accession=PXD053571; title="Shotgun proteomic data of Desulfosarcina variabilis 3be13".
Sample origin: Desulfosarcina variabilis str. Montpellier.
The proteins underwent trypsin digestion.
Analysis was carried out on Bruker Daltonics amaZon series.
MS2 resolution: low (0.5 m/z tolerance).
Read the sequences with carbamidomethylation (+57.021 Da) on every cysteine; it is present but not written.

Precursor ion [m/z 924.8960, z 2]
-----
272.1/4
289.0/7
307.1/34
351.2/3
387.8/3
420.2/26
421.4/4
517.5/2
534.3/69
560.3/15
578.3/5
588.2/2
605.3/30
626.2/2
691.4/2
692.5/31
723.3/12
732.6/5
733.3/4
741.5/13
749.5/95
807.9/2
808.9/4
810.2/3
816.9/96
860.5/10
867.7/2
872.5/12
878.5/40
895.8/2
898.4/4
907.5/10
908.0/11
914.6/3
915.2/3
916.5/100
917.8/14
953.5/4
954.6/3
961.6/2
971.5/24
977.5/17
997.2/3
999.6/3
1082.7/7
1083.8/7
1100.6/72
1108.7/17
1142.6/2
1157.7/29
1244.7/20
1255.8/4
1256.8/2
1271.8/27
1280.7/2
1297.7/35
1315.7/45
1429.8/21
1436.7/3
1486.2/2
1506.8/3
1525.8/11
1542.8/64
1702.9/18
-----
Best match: DTPTYYMVEGSANICK
Match confidence: very high, 99%
Mods: only the fixed ones
Precursor mass error: -16.0 ppm
Share of listed intensity explained: 77%
Cleavages seen: 13 of 15
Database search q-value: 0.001
From protein: Acyl-CoA dehydrogenase (acdB, A0A5K7ZGC2)
Location: 357-372
Precursor neutral mass: 1847.777 Da
Order not fixed by the main ion series: P3-Y5
Annotation: 420.2 is y3+ | 517.5 is y4-NH3+ | 534.3 is y4+ | 560.3 is b5-H2O+ | 578.3 is b5+ | 605.3 is y5+ | 692.5 is y6+ | 723.3 is b6-H2O+ | 732.6 is y7-NH3+ | 741.5 is b6+ | 749.5 is y7+ | 816.9 is y14++ | 860.5 is y8-H2O+ | 867.7 is y15++ | 872.5 is b7+ | 878.5 is y8+ | 953.5 is b8-H2O+ | 971.5 is b8+ | 977.5 is y9+ | 1082.7 is b9-H2O+ | 1100.6 is b9+ | 1108.7 is y10+ | 1157.7 is b10+ | 1244.7 is b11+ | 1271.8 is y11+ | 1297.7 is b12-H2O+ | 1315.7 is b12+ | 1429.8 is b13+ | 1525.8 is b14-NH3+ | 1542.8 is b14+ | 1702.9 is b15+